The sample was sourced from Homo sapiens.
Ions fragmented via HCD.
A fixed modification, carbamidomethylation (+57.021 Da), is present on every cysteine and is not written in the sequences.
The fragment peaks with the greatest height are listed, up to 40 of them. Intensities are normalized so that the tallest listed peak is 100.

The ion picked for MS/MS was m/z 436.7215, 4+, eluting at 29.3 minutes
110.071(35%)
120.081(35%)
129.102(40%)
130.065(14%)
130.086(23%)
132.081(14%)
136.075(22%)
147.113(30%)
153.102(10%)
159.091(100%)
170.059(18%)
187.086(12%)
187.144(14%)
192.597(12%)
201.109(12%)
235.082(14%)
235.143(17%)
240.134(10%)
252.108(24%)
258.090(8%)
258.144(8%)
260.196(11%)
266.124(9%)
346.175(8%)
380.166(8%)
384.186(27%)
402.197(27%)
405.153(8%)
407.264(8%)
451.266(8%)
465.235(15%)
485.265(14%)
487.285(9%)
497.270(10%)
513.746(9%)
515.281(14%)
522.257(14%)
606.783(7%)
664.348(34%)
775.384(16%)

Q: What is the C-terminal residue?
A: K = lysine.

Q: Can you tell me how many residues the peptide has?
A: Residues: 14.

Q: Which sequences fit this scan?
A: KEGSIWNHQPCFLK
Confidence: very strong

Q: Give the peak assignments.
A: 147.113 [y1], 260.196 [y2], 407.264 [y3], 664.348 [y5], 465.235 [y7^2+], 522.257 [y8^2+], 258.144 [b2], 402.197 [b4], 515.281 [b5], 129.102 [y1-H2O], 130.086 [y1-NH3], 775.384 [y6-NH3], 513.746 [y8-NH3^2+], 606.783 [y9-NH3^2+], 240.134 [b2-H2O], 384.186 [b4-H2O], 192.597 [b4-H2O^2+], 497.270 [b5-H2O], 487.285 [a5], 252.108 [internal-NH], 258.090 [internal-PC], 266.124 [internal-HQ], 380.166 [internal-NHQ], 110.071 [H immonium], 120.081 [F immonium], 159.091 [W immonium]

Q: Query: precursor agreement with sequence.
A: Using the theoretical m/z of 436.7213, one obtains an error of +0.4 ppm.

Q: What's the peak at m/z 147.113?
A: Assignment for m/z 147.113: y1, i.e. the last residue (K), charge 1+.

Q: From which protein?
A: Vesicular integral-membrane protein VIP36 (LMAN2, Q12907), residues 97 to 110.

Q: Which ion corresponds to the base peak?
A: m/z 159.091 corresponds to W immonium, i.e. the immonium ion of tryptophan.